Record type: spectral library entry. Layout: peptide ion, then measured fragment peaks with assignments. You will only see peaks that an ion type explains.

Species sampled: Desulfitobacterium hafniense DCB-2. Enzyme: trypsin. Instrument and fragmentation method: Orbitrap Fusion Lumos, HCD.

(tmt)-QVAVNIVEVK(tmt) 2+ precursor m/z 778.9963
143.119[1.5] internal VA-CO
171.114[3.5] internal VA
200.140[5.8] internal NI-CO
214.120[5.0] internal VN
228.135[6.1] internal NI
229.119[2.3] internal VE
230.171[84.2] tag ion
270.182[1.5] internal VAV
285.157[8.6] internal AVN
327.204[7.0] internal VNI
330.236[35.0] a1+
358.231[100.0] b1+
376.278[50.3] y1+
384.226[4.4] internal VAVN
398.242[7.7] internal AVNI
426.273[1.4] internal VNIV
429.305[18.5] a2+
456.248[3.8] internal NIVE
457.300[65.1] b2+
475.347[42.8] y2+
500.342[9.6] a3+
511.311[1.6] b3-NH3+
528.337[83.4] b3+
586.379[6.3] y3-H2O+
599.411[8.7] a4+
604.390[40.0] y3+
627.406[47.8] b4+
703.459[39.8] y4+
713.451[9.3] a5+
724.424[3.4] b5-NH3+
741.450[82.2] b5+
769.992[2.6] prec-H2O++
770.483[12.7] prec-NH3++
816.544[17.8] y5+
826.538[12.3] a6+
837.508[2.2] b6-NH3+
854.534[44.9] b6+
912.576[1.7] y6-H2O+
913.561[4.9] y6-NH3+
925.608[2.1] a7+
930.587[36.5] y6+
936.577[3.0] b7-NH3+
953.603[27.3] b7+
1029.656[19.3] y7+
1054.652[3.2] a8+
1065.621[4.2] b8-NH3+
1082.646[30.5] b8+
1100.693[25.0] y8+
1153.721[1.7] a9+
1181.716[10.7] b9+
1199.760[18.3] y9+
Chance of being right: 99%

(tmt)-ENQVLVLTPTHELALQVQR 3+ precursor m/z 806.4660
110.072[37.8] imm. H
158.093[4.8] y1-NH3+
171.113[4.9] internal TP-CO
175.120[15.7] y1+
199.109[3.1] internal TP
213.160[4.5] internal VL
221.104[3.6] internal TH-H2O
230.171[14.4] tag ion
239.114[7.6] internal TH
249.099[4.9] internal HE-H2O
267.110[10.8] internal HE
286.153[4.2] y2-NH3+
303.179[3.5] y2+
313.189[3.7] internal ALQ
318.157[3.4] internal PTH-H2O
336.168[5.3] internal PTH
341.219[2.9] internal QVL
359.215[10.9] b1+
362.184[9.4] internal HEL-H2O
368.158[4.6] internal THE
380.194[4.6] internal HEL
385.221[4.5] y3-NH3+
402.248[2.7] y3+
451.233[2.9] internal HELA
465.211[7.4] internal PTHE
473.258[10.0] b2+
530.307[9.5] y4+
547.311[4.1] y9++
547.813[4.2] y9++ M+1
573.322[13.0] a3+
578.295[4.3] internal PTHEL
601.317[67.0] b3+
643.391[10.7] y5+
649.333[5.8] internal PTHELA
672.391[14.3] a4+
700.386[87.0] b4+
714.428[23.9] y6+
785.477[6.5] a5+
795.941[4.9] b12++
796.442[6.3] b5-NH3+
810.487[3.0] y7-NH3+
813.470[100.0] b5+
827.513[45.0] y7+
884.542[4.2] a6+
912.539[65.8] b6+
938.546[3.0] y8-H2O+
956.556[45.0] y8+
1025.624[17.2] b7+
1076.590[3.3] y9-NH3+
1093.616[20.4] y9+
1108.659[6.7] b8-H2O+
1126.673[14.0] b8+
1194.664[15.5] y10+
1273.699[2.8] y11-H2O+
1291.716[54.5] y11+
1392.764[12.1] y12+
1505.847[6.1] y13+
Chance of being right: 99%

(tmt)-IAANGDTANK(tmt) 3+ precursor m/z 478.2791
145.098[10.7] internal TA-CO
155.082[2.4] internal TA-H2O
172.072[3.6] internal NG
173.056[2.5] internal GD
173.093[3.8] internal TA
186.088[4.9] internal AN
189.088[2.3] internal DT-CO
199.072[5.6] internal DT-H2O
217.083[4.5] internal DT
230.171[69.3] tag ion
256.094[4.7] internal GDT-H2O
274.105[2.3] internal GDT
287.100[1.9] internal NGD
315.261[17.1] a1+
343.256[31.6] b1+
376.278[47.0] y1+
386.299[5.9] a2+
414.294[74.6] b2+
457.337[7.4] a3+
472.310[2.2] y2-H2O+
473.295[21.6] y2-NH3+
485.332[76.6] b3+
490.322[100.0] y2+
544.333[5.9] y3-NH3+
561.359[39.2] y3+
571.380[5.5] a4+
599.375[30.9] b4+
628.403[1.9] a5+
638.386[5.1] b5-H2O+
639.372[2.3] b5-NH3+
656.397[25.3] b5+
662.408[11.6] y4+
754.398[17.3] b6-NH3+
771.424[51.5] b6+
777.436[1.7] y5+
844.478[1.8] a7+
854.462[10.5] b7-H2O+
872.473[3.9] b7+
Chance of being right: 99%

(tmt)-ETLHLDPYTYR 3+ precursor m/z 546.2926
110.072[100.0] imm. H
136.076[13.0] imm. Y
158.093[6.2] y1-NH3+
175.120[22.1] y1+
215.140[4.1] internal TL
223.157[2.4] internal LH-CO
230.171[22.0] tag ion
233.129[12.5] internal PY-CO
237.124[5.2] internal YT-CO
251.152[4.6] internal LH
261.125[7.6] internal PY
265.119[5.4] internal YT
321.157[4.4] y2-NH3+
331.220[2.2] a1+
338.184[3.7] y2+
344.162[4.8] internal PYT-H2O
350.178[3.4] y5++
355.707[15.2] b4++
359.215[8.1] b1+
362.173[6.1] internal PYT
366.179[4.7] internal HLD
422.205[4.3] y3-NH3+
432.268[6.3] a2+
439.232[7.0] y3+
442.252[2.8] b2-H2O+
460.263[41.0] b2+
469.764[14.1] b6++
555.337[4.7] b3-H2O+
573.347[85.1] b3+
585.271[1.6] y4-NH3+
602.296[8.0] y4+
681.338[2.2] y5-H2O+
682.324[6.3] y5-NH3+
682.412[3.3] a4+
699.349[91.6] y5+
710.406[9.6] b4+
797.349[2.1] y6-NH3+
814.376[9.1] y6+
927.461[4.8] y7+
938.518[1.9] b6+
Chance of being right: 99%

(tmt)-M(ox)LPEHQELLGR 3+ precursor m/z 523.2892
102.055[8.3] imm. E
110.072[100.0] imm. H
158.093[17.5] y1-NH3+
175.120[57.6] y1+
215.115[7.0] y2-NH3+
230.171[52.3] tag ion
232.141[7.0] y2+
328.199[5.9] y3-NH3+
345.226[15.8] y3+
371.195[6.7] internal QEL
377.207[18.9] b1+
426.294[35.4] b2-CH4SO+
426.740[7.9] y7++
427.242[8.3] y7++ M+1
458.311[29.5] y4+
490.292[29.2] b2+
491.255[6.0] b6++
501.957[7.6] prec-CH4SO+++
502.289[9.9] prec-CH4SO+++ M+1
652.391[47.5] b4-CH4SO+
697.404[6.8] y6-H2O+
698.384[8.5] b4-H2O+
715.412[45.0] y6+
716.383[9.7] b4+
789.452[5.9] b5-CH4SO+
852.474[8.6] y7+
Chance of being right: 99%